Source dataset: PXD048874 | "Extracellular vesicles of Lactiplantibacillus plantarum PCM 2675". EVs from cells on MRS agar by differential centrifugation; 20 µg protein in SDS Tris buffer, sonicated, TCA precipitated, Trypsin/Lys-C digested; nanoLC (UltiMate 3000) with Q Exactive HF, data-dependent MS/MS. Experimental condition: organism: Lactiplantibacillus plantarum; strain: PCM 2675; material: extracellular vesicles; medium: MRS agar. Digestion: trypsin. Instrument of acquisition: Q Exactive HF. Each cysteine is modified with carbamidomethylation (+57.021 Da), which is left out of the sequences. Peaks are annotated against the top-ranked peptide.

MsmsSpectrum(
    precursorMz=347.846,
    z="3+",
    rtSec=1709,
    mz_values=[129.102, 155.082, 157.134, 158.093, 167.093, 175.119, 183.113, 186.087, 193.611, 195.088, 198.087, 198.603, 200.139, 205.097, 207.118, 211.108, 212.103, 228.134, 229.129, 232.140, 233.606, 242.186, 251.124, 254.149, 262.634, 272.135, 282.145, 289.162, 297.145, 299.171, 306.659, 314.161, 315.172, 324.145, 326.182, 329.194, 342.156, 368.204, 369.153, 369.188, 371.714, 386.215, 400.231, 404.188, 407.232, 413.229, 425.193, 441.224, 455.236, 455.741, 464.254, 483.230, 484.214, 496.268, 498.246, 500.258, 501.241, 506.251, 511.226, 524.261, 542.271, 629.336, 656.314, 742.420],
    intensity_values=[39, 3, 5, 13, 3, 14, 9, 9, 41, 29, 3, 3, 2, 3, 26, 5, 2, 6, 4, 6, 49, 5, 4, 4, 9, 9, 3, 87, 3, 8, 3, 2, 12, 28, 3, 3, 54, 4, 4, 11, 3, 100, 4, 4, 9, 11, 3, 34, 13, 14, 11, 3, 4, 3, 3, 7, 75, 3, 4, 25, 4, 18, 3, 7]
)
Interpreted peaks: internal-PG 155.08; y(1)-17 158.09; a(2) 167.09; y(1) 175.12; y(4)^2 193.61; b(2) 195.09; internal-GF 205.10; internal-NP 212.10; y(2) 232.14; b(5)-18^2 262.63; y(3)-17 272.14; y(3) 289.16; a(3) 314.16; b(3)-18 324.15; b(3) 342.16; y(4)-18 368.20; y(4)-17 369.19; y(4) 386.22; a(4) 413.23; b(4) 441.22; y(5)-17 483.23; y(5) 500.26; b(5)-18 524.26; b(5) 542.27; b(6) 656.31
Interpretation: HGFVTNPGGR - very strong
Modified residues: none
Molecular formula: C45H68N16O13
Intensity explained: 56%
Neutral mass: 1040.516 Da
Termini: one end was not made by the enzyme